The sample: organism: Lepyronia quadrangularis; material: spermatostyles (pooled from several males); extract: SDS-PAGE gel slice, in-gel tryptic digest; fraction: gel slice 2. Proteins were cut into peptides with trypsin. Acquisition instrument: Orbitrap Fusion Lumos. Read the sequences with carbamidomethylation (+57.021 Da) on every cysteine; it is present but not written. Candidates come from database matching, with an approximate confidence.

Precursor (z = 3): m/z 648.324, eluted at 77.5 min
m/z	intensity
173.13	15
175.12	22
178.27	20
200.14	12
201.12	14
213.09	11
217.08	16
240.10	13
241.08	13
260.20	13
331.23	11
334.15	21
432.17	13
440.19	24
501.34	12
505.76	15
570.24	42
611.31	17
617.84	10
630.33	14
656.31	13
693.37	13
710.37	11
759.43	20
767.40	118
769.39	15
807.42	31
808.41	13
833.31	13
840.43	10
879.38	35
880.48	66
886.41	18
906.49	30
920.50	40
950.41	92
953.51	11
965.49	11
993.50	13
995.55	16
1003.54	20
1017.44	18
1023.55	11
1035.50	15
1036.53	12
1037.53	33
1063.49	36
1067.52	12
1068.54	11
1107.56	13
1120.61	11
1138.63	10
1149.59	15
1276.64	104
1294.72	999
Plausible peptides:
1) HVEM[+15.9949]GPPDAILGVTEAYK, probability 0.80
2) H[+15.9949]VEMGPPDAILGVTEAYK, probability 0.10
Too few site-determining ions to place the modification firmly.
Assigned peaks, assuming the first: y5 at 611.31 | y6 at 710.37 | y7 at 767.40 | y8 at 880.48 | b5 at 570.24 | b6(2+) at 334.15 | b8 at 879.38 | b8(2+) at 440.19 | b9 at 950.41 | b10 at 1063.49 | y12-17(2+) at 630.33 | b9-64 at 886.41 | b16-18(2+) at 808.41 | a10 at 1035.50